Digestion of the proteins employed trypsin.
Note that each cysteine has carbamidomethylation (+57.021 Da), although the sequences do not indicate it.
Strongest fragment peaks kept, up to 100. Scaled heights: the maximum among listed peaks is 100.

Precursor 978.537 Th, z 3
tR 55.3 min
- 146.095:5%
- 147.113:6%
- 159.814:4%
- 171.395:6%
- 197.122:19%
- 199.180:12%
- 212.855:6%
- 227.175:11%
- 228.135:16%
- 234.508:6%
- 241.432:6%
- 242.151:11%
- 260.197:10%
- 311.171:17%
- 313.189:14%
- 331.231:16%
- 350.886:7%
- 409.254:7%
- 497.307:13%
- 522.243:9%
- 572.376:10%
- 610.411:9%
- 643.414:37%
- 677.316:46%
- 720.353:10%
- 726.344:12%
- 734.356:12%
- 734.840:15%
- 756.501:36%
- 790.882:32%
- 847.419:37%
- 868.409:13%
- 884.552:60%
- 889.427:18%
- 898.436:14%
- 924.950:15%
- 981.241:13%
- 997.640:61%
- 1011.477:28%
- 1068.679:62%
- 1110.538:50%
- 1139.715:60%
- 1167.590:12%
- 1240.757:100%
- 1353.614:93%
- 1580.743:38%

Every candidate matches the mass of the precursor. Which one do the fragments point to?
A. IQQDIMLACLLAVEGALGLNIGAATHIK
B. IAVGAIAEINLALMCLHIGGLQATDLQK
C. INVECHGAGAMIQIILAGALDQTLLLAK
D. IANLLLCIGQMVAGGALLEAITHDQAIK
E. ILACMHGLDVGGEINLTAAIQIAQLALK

Answer: E
Matched fragment ions of the b and y series: 3 for A, 1 for B, 3 for C, 3 for D and 20 for E.

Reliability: almost certain
What each peak is: 147.113 = y1+; 199.180 = a2+; 227.175 = b2+; 228.135 = int IN; 242.151 = int IQ; 260.197 = y2+; 313.189 = int AIQ; 331.231 = y3+; 572.376 = y5+; 643.414 = y6+; 677.316 = b13++; 726.344 = b6+; 756.501 = y7+; 790.882 = b15++; 847.419 = b16++; 884.552 = y8+; 889.427 = b17-NH3++; 924.950 = b18-NH3++; 997.640 = y9+; 1011.477 = b9+; 1068.679 = y10+; 1110.538 = b10+; 1139.715 = y11+; 1240.757 = y12+; 1353.614 = b13+; 1580.743 = b15+